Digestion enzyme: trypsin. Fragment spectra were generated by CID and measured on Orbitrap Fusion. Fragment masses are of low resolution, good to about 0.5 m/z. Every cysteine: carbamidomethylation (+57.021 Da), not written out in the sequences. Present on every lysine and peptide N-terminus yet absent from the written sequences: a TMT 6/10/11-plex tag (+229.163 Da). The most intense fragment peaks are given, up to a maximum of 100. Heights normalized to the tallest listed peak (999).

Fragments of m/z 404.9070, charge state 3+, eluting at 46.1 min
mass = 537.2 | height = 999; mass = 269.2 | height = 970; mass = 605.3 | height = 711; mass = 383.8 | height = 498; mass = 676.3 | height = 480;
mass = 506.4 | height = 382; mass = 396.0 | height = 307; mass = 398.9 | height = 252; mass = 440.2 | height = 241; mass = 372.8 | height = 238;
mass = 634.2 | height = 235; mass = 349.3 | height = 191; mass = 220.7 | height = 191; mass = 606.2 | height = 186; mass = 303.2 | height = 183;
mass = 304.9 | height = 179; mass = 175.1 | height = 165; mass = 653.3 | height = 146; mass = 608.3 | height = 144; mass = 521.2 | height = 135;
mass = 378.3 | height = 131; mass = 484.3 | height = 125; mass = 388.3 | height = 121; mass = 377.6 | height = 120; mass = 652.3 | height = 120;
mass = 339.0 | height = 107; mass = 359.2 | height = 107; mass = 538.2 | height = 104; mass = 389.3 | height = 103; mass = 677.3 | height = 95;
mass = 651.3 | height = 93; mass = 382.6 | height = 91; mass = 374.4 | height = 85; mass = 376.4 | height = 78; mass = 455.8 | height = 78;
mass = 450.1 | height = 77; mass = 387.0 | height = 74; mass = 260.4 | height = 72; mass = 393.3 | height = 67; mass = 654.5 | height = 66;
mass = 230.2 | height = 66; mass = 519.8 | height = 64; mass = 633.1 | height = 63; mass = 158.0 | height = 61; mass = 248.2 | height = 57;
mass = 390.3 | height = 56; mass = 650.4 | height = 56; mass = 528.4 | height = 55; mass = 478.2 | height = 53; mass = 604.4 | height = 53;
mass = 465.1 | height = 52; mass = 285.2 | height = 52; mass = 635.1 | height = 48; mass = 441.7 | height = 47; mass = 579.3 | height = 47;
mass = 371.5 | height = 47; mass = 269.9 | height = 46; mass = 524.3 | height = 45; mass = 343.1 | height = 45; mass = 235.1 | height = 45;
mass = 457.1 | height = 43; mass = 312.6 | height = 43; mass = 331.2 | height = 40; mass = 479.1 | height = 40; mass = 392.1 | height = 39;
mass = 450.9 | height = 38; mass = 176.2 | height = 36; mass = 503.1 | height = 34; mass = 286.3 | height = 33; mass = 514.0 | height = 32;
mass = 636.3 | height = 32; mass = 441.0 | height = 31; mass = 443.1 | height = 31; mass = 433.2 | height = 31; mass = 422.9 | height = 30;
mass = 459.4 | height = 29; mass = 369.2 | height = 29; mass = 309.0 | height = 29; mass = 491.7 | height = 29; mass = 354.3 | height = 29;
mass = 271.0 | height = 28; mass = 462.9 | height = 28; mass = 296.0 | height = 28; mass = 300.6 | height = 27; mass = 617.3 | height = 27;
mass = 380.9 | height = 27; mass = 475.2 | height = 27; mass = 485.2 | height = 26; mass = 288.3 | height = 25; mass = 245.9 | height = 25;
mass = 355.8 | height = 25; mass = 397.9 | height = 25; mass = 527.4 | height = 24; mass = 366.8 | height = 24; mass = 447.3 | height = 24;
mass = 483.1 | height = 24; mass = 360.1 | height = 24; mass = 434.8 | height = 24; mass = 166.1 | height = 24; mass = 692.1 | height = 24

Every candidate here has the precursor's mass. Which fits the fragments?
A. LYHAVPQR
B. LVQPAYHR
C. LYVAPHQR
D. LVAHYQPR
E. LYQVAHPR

The answer is LYVAPHQR, option C.

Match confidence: near certain
Annotated peaks: y_1 (175.1), y_3^2 (220.7), y_4^2 (269.2), y_2 (303.2), y_5^2 (304.9), b_4^2 (339.0), b_1 (343.1), b_5-18^2 (378.3), precursor-18^3 (398.9), y_3 (440.2), y_3+i (441.0), a_2 (478.2), b_2 (506.4), y_4 (537.2), y_4+i (538.2), b_3 (605.3), b_3+i (606.2), y_5 (608.3), b_4 (676.3), b_4+i (677.3)